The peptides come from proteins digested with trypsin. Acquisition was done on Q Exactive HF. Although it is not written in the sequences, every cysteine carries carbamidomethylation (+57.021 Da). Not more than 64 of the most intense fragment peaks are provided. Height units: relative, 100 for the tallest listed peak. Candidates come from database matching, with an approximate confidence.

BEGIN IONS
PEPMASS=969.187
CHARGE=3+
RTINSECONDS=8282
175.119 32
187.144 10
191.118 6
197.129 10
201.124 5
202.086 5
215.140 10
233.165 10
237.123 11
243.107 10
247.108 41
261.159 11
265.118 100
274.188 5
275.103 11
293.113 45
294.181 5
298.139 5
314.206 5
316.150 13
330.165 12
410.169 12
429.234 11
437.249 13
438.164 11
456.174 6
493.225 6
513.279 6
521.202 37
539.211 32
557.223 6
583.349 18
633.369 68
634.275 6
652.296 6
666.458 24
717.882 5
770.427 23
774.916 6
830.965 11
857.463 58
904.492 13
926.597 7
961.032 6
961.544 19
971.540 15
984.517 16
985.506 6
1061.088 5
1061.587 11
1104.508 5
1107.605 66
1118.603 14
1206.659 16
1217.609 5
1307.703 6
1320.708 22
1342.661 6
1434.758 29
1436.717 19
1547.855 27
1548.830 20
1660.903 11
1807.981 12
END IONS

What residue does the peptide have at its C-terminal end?
R, that is, arginine.

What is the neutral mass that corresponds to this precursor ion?
Applying (m/z − 1.00728) × 3 yields 2904.539 Da.

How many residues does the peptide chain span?
Length: 24 residues.

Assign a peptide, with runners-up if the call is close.
EYYTLDSILFLLNNVHLSHPVYVR
Reliability: 0.90

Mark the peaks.
175.119 is y1, 187.144 is TL-CO internal, 197.129 is PV internal, 201.124 is SI internal, 215.140 is TL internal, 233.165 is LF-CO internal, 261.159 is LF internal, 265.118 is a2, 274.188 is y2, 275.103 is b2-H2O, 293.113 is b2, 298.139 is LDS-H2O internal, 314.206 is SIL internal, 316.150 is LDS internal, 330.165 is TLD internal, 429.234 is y7++, 437.249 is y3, 438.164 is b3-H2O, 456.174 is b3, 493.225 is YTLD internal, 539.211 is b4-H2O, 557.223 is b4, 633.369 is y5, 652.296 is b5-H2O, 717.882 is y12++, 770.427 is y6, 830.965 is y14++, 857.463 is y7, 904.492 is y15++, 961.032 is y16++, 1061.088 is y18++, 1061.587 is y18++ iso1, 1107.605 is y9, 1118.603 is y19++, 1206.659 is y10, 1320.708 is y11, 1434.758 is y12, 1547.855 is y13, 1660.903 is y14, 1807.981 is y15

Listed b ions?
b2, b3 and b4.